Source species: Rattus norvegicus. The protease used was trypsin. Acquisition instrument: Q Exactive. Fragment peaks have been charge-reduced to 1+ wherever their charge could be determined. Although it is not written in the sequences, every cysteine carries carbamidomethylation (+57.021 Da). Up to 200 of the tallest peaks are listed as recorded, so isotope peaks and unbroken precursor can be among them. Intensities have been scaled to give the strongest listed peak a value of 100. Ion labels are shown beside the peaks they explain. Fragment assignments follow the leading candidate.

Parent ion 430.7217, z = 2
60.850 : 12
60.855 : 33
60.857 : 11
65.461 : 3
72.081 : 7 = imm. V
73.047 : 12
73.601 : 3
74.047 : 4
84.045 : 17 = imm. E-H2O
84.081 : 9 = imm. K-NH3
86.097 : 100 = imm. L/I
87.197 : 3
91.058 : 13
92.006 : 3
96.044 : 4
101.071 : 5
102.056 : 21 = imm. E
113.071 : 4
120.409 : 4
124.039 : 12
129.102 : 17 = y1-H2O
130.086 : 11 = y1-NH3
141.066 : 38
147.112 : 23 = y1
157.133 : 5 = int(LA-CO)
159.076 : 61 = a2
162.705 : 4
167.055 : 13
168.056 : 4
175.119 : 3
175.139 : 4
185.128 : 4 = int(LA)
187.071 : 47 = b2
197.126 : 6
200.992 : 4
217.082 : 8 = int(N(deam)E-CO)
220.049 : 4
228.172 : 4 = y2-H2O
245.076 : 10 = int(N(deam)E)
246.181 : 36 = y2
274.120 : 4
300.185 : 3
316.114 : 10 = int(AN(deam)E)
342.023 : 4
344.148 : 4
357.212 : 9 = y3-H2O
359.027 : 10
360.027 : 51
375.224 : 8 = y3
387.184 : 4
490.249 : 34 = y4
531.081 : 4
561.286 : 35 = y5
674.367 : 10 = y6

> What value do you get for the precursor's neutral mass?
859.429 Da; that is (m/z − 1.00728) times 2.

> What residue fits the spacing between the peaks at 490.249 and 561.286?
The two peaks differ by 71.037; this matches alanine (A), residue mass 71.037.

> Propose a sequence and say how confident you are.
GELAN(deam)EVK 0.99